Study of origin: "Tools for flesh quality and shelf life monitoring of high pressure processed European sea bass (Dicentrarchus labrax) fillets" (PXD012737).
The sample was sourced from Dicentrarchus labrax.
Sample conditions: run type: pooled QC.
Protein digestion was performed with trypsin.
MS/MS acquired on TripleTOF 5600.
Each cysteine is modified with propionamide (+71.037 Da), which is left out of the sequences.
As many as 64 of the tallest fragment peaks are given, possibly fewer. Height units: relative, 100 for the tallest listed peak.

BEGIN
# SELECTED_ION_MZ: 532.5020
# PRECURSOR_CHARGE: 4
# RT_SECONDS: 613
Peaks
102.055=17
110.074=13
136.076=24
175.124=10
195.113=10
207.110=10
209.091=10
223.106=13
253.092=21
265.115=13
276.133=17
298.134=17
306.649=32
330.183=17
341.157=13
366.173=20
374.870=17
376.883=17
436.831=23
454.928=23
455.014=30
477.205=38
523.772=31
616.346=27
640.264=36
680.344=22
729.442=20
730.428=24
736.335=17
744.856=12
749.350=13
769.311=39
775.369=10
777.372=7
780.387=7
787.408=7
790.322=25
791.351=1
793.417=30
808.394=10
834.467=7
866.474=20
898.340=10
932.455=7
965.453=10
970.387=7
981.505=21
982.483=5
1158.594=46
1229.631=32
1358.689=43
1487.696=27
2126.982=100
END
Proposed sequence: M(ox)KNSYEEALDHLETM(ox)KR
Match probability: 0.99
Could also be: none close
Modified residues: oxidation on M1 and oxidation on M15; Molecular formula: C88H143N25O32S2; Monoisotopic mass: 2125.9772 Da; Matched intensity: 41%; Bonds covered: 8 of 16; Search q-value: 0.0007; Observed mass: 2125.979 Da
Peaks accounted for:
* 102.06 = immonium E
* 136.08 = immonium Y
* 276.13 = b2
* 366.17 = internal LDH
* 477.21 = b4
* 640.26 = b5
* 680.34 = y5
* 769.31 = b6
* 793.42 = y6
* 866.47 = y7-CH4SO
* 898.34 = b7
* 981.51 = y8-CH4SO
* 1158.59 = y9
* 1229.63 = y10
* 1358.69 = y11
* 1487.70 = y12